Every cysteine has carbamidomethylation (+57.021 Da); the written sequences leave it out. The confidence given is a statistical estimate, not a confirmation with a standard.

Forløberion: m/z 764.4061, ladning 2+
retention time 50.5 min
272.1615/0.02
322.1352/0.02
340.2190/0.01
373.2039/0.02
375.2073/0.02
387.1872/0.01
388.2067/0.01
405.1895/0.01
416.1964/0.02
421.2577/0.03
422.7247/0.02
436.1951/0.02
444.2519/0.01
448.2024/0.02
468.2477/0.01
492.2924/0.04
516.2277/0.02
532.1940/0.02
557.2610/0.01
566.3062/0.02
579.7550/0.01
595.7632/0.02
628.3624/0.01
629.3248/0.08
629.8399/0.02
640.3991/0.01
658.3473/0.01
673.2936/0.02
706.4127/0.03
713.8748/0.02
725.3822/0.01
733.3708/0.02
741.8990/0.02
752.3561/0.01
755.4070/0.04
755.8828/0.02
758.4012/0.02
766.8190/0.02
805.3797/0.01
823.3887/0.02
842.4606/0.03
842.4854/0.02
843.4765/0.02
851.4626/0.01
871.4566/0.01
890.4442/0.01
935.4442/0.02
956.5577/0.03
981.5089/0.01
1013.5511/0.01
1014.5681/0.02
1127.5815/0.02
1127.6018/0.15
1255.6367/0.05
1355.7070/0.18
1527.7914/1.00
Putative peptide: TAVEN[Deamidated]GLHNVAFVR (prob. 0.75) or another sequence or form (prob. 0.25)
Identified fragments:
272.1615 → b3+
421.2577 → y3+
492.2924 → y4+
516.2277 → b5+
713.8748 → y13++
755.4070 → precursor-H2O++
755.8828 → precursor-NH3++
805.3797 → b8-H2O+
823.3887 → b8+
842.4606 → y7+
1127.6018 → y10+
1355.7070 → y12+
1527.7914 → precursor+

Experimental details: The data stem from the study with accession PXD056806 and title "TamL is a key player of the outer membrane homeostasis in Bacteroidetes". Source species: Flavobacterium johnsoniae. Sample details: medium: CYE medium. Enzyme: trypsin. Which instrument? timsTOF Pro.